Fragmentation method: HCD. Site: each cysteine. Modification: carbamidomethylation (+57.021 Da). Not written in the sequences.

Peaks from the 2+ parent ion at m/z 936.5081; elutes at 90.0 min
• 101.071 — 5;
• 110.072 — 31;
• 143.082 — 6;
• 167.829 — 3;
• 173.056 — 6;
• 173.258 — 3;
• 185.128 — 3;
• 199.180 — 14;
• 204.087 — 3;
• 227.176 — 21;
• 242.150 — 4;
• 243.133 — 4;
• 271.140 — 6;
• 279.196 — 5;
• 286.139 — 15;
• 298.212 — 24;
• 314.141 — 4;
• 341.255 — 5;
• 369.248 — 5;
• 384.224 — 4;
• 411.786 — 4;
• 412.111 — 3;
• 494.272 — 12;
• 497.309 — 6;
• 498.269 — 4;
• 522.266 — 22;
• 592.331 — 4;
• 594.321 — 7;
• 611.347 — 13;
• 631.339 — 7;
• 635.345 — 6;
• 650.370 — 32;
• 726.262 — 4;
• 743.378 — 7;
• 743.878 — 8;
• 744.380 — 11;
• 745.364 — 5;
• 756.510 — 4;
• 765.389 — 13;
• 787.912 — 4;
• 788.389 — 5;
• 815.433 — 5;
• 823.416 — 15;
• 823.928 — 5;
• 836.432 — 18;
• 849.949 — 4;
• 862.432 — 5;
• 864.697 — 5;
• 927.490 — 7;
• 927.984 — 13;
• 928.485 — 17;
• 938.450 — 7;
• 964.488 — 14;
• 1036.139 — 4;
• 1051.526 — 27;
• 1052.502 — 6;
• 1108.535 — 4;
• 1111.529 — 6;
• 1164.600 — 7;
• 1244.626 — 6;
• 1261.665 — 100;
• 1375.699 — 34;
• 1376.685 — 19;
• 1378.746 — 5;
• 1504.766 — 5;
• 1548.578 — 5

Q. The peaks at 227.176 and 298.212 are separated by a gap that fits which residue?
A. The separation is 71.036, consistent with alanine (A) at residue mass 71.037.

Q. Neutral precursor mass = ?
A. A neutral mass of 1871.002 Da follows from (m/z − 1.00728) × 2.

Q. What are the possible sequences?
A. LLAAQNPLSQADRPHQL
Probability correct: 99%

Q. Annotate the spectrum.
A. 101.071 = Imm-Q; 110.072 = Imm-H; 143.082 = internal-AA; 185.128 = internal-LA; 199.180 = a(2); 227.176 = b(2); 242.150 = y(2)-H2O; 243.133 = y(2)-NH3; 271.140 = internal-AAQ; 298.212 = b(3); 341.255 = a(4); 369.248 = b(4); 384.224 = internal-LAAQ; 494.272 = y(4); 497.309 = b(5); 594.321 = b(6)-NH3; 611.347 = b(6); 631.339 = y(11)++; 650.370 = y(5); 743.378 = y(13)-H2O++; 743.878 = y(13)-NH3++; 744.380 = y(13)-NH3++ M+1; 765.389 = y(6); 787.912 = y(14)++; 823.416 = y(15)++; 836.432 = y(7); 862.432 = b(16)-NH3++; 927.490 = precursor-H2O++; 927.984 = precursor-NH3++; 928.485 = precursor-NH3++ M+1; 964.488 = y(8); 1051.526 = y(9); 1164.600 = y(10); 1244.626 = y(11)-NH3; 1261.665 = y(11); 1375.699 = y(12); 1378.746 = b(13)